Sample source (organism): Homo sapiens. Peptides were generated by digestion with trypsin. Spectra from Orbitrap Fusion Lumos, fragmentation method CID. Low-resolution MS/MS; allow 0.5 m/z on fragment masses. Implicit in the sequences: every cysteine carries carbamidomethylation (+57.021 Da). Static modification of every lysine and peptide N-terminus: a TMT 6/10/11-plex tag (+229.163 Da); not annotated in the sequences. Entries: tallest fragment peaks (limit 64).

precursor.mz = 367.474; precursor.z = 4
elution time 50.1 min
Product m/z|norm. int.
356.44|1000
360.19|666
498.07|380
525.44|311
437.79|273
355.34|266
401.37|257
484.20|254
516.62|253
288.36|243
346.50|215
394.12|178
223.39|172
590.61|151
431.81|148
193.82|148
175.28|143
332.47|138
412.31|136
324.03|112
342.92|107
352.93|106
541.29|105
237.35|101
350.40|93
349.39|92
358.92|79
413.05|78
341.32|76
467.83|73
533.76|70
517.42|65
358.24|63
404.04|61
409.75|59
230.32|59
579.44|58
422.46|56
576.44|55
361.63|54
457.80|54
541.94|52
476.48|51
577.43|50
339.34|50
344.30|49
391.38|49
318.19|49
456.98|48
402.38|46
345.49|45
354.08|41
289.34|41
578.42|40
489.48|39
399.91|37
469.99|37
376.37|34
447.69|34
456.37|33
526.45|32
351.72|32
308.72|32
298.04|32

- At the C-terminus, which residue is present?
  Arginine [R].

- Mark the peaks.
  175.28,y1 +R
288.36,y2 +I
401.37,y3 +L
516.62,y4 +D
498.07,y8^2+
193.82,b1^2+ +R
237.35,b2^2+ +S
412.31,b5^2+ +PRP
356.44,b7^3+ +QD
590.61,b8^2+ +L
402.38,y3 isotope

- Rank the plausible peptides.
    RSPRPQDLIR: good, 95%

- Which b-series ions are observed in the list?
  b1, b2, b5, b7 and b8.

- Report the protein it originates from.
  Signal recognition particle subunit SRP68 (SRP68, Q9UHB9), residues 417 to 426.

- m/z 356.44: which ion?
  The ion observed at m/z 356.44 is b7^3+. It represents the first 7 residues (RSPRPQD), charge 3+.